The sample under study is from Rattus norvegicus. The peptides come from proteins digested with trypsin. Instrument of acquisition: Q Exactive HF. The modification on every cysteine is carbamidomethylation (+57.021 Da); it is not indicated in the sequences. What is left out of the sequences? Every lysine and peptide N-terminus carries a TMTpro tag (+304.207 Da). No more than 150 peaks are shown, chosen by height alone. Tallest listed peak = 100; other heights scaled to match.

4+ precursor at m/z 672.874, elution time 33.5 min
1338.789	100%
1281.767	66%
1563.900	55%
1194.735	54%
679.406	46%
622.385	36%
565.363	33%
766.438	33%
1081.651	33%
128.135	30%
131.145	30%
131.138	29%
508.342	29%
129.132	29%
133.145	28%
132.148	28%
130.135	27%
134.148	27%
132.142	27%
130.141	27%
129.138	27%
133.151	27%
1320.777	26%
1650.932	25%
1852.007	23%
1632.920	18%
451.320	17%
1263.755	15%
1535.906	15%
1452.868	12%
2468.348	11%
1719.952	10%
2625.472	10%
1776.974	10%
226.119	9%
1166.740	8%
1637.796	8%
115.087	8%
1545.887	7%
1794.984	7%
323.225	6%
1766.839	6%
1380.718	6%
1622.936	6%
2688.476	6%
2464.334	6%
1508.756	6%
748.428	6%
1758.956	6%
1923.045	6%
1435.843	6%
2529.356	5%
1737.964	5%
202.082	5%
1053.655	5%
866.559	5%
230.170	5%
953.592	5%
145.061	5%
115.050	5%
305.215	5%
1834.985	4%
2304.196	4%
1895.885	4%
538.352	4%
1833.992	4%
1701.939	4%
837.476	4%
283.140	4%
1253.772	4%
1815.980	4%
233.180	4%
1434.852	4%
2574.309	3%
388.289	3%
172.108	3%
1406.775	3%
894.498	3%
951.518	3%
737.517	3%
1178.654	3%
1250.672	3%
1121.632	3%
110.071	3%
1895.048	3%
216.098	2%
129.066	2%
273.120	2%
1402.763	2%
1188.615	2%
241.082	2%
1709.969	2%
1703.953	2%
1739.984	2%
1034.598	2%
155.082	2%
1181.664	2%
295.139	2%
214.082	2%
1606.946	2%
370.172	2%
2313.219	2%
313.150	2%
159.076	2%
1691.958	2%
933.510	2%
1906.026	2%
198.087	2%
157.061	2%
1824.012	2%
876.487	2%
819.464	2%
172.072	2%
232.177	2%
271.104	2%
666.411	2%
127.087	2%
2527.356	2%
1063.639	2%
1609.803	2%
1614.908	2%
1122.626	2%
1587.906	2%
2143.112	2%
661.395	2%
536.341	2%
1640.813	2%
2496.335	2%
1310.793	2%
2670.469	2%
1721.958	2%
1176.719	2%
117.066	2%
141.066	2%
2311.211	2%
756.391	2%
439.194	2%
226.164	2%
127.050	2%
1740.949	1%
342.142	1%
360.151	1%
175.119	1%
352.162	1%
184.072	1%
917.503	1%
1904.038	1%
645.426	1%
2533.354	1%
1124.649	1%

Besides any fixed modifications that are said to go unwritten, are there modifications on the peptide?
No, nothing to report.

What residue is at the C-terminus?
The residue is lysine (K).

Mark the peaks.
451.320 (y1); 226.164 (y1(2+)); 508.342 (y2); 565.363 (y3); 622.385 (y4); 679.406 (y5); 766.438 (y6); 837.476 (y7); 894.498 (y8); 951.518 (y9); 737.517 (b1); 866.559 (b2); 953.592 (b3); 1081.651 (b4); 1194.735 (b5); 1281.767 (b6); 1338.789 (b7); 1435.843 (b8); 1563.900 (b9); 1650.932 (b10); 1737.964 (b11); 1794.984 (b12); 1852.007 (b13); 1923.045 (b14); 748.428 (y6-H2O); 819.464 (y7-H2O); 876.487 (y8-H2O); 933.510 (y9-H2O); 1063.639 (b4-H2O); 1176.719 (b5-H2O); 1263.755 (b6-H2O); 1320.777 (b7-H2O); 1545.887 (b9-H2O); 1632.920 (b10-H2O); 1719.952 (b11-H2O); 1776.974 (b12-H2O); 1833.992 (b13-H2O); 917.503 (b13-H2O(2+)); 1906.026 (b14-NH3); 1053.655 (a4); 1166.740 (a5); 1253.772 (a6); 1310.793 (a7); 1535.906 (a9); 1622.936 (a10); 1709.969 (a11); 1824.012 (a13); 1895.048 (a14); 2688.476 (prec); 115.050 (GG internal); 117.066 (SG-CO internal); 127.050 (SG-H2O internal); 127.087 (GP-CO internal); 129.066 (GA internal); 141.066 (AS-H2O internal); 145.061 (SG internal); 155.082 (GP internal); 159.076 (AS internal); 172.072 (GGG internal); 184.072 (SGG-H2O internal); 198.087 (SQ-H2O internal); 202.082 (SGG internal); 216.098 (SQ internal); 226.119 (PQ internal); 273.120 (SGGA internal); 283.140 (GPQ internal); 295.139 (PQS-H2O internal); 313.150 (PQS internal); 360.151 (QSSG internal); 370.172 (SGPQ internal); 305.215 (whole tag); 128.135 (reporter ion); 129.132 (reporter ion); 129.138 (reporter ion); 130.135 (reporter ion); 130.141 (reporter ion); 131.138 (reporter ion); 131.145 (reporter ion); 132.142 (reporter ion); 132.148 (reporter ion); 133.145 (reporter ion); 133.151 (reporter ion); 134.148 (reporter ion); 1834.985 (b13-H2O 13C)

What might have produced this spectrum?
KESQLSGPQSSGGASGGGGK [0.99]

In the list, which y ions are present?
y1, y2, y3, y4, y5, y6, y7, y8 and y9.

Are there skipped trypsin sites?
1, after K1.

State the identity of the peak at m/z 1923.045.
Identity of m/z 1923.045: b14 - the first 14 residues (KESQLSGPQSSGGA), charge 1+.